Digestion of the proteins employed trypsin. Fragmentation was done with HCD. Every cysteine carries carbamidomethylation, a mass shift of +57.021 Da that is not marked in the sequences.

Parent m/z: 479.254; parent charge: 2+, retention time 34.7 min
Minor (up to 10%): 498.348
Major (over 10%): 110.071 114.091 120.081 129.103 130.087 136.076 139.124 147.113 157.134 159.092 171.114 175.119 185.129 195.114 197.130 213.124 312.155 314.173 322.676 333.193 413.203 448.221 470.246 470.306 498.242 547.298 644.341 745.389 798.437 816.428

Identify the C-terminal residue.
K = lysine.

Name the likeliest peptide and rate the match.
1. (ac)-VATPVDWK (0.99)

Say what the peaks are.
114.091: a1, 129.103: y1-H2O, 130.087: y1-NH3, 147.113: y1, 159.092: immonium W, 185.129: a2, 195.114: b2-H2O, 197.130: internal PV, 213.124: b2, 312.155: internal PVD, 314.173: b3, 322.676: y5++, 333.193: y2, 413.203: internal TPVD, 448.221: y3, 470.246: prec-H2O++, 547.298: y4, 644.341: y5, 745.389: y6, 816.428: y7

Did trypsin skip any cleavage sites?
There are none.